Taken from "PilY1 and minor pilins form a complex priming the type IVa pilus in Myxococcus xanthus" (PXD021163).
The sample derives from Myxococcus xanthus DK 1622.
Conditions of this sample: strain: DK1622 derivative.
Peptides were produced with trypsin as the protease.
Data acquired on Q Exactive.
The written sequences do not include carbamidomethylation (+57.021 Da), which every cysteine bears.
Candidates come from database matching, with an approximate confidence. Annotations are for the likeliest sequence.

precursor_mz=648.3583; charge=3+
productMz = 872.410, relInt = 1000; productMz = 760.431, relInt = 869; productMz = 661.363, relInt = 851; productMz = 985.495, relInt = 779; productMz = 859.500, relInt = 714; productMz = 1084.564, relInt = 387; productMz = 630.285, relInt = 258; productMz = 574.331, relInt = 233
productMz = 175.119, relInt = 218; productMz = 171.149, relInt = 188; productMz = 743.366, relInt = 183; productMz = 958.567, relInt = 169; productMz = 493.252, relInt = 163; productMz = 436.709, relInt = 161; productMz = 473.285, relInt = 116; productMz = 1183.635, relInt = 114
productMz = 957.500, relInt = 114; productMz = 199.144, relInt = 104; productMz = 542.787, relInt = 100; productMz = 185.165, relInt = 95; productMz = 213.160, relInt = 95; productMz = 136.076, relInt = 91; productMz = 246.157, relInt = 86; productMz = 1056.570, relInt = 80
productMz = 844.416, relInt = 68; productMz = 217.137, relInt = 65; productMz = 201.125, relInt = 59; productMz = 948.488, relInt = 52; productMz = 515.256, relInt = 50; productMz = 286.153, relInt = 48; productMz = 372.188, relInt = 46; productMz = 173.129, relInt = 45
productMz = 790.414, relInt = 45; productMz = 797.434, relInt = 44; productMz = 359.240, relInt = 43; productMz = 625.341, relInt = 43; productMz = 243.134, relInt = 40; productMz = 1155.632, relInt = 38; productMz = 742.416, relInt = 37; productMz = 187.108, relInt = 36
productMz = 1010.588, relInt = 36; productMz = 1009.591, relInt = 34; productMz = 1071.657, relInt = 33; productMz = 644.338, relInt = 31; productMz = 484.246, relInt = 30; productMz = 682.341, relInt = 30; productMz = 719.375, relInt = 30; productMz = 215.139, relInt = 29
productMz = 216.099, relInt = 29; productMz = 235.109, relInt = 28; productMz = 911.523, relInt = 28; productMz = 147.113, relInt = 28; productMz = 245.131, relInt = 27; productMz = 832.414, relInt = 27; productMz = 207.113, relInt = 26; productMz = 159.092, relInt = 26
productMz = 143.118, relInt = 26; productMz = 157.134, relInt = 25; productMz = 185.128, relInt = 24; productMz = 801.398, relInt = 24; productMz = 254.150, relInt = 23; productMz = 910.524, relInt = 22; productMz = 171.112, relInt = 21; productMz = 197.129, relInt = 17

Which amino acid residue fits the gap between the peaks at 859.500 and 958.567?
Peak-to-peak difference 99.067; matches valine (V), residue mass 99.068.

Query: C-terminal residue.
Arginine, i.e. R.

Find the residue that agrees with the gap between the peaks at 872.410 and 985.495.
Here the gap is 113.085, a match for leucine or isoleucine (L/I) with its residue mass of 113.084.

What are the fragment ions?
175.119 = y1 | 246.157 = y2 | 359.240 = y3 | 473.285 = y4 | 574.331 = y5 | 661.363 = y6 | 760.431 = y7 | 859.500 = y8 | 958.567 = y9 | 1071.657 = y10 | 515.256 = b5 | 630.285 = b6 | 743.366 = b7 | 372.188 = b7^2+ | 872.410 = b8 | 436.709 = b8^2+ | 985.495 = b9 | 493.252 = b9^2+ | 1084.564 = b10 | 542.787 = b10^2+ | 1183.635 = b11 | 644.338 = y6-NH3 | 742.416 = y7-H2O | 484.246 = b9-H2O^2+ | 844.416 = a8 | 957.500 = a9 | 1056.570 = a10 | 1155.632 = a11 | 157.134 = IA-CO internal | 171.149 = VV-CO internal | 185.128 = IA internal | 185.165 = LV-CO internal | 187.108 = VS internal | 199.144 = VV internal | 213.160 = LV internal | 215.139 = LE-CO internal | 216.099 = TN internal | 243.134 = LE internal

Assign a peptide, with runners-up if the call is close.
* RVGSDDLELVVVSTNIAR: 0.99

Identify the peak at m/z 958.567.
Ion: y9. m/z: 958.567. Corresponds to the last 9 residues (VVVSTNIAR), charge 1+.

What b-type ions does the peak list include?
b5, b6, b7, b8, b9, b10 and b11.

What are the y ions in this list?
y1, y2, y3, y4, y5, y6, y7, y8, y9 and y10.

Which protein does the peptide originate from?
Type II secretion system protein F domain protein (MXAN_4651, Q1D3F6), residues 169 to 186.